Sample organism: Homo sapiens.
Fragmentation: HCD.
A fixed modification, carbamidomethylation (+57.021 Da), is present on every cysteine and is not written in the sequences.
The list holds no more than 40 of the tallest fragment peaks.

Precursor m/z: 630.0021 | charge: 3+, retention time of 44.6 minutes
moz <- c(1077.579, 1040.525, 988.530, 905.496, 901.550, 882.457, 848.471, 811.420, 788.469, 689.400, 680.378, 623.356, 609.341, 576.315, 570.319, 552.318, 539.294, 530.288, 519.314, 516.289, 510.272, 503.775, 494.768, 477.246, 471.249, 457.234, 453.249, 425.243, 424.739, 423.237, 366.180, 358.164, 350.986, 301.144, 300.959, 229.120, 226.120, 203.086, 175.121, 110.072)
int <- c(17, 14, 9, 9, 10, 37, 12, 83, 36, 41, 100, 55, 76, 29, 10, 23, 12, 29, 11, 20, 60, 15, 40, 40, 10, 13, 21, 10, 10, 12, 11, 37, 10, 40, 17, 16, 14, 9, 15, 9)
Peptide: TTLHVAPQGTAMAVSTFR (high)
Elemental formula: C82H134N24O25S | Monoisotopic mass: 1886.9673 Da | Precursor error: +9.1 ppm | Matched intensity: 66% | Cleavages seen: 12 of 17 | Source protein: Complement component C8 gamma chain (C8G, P07360) | Residues whose order the peaks leave open: T1-H4, P7-Q8, T16-F17
Interpreted peaks: immonium H 110.072, y1 175.121, int(AM) 203.086, int(PQ) 226.120, y3 423.237, b8(2+) 424.739, b8(2+)+i 425.243, b4 453.249, b10-H2O(2+) 494.768, b10(2+) 503.775, y4 510.272, b11-H2O(2+) 530.288, b11(2+) 539.294, b5 552.318, y5 609.341, b6 623.356, y6 680.378, y7 811.420, b8 848.471, y8 882.457, b9 905.496, b10-H2O 988.530, y10 1040.525, b11 1077.579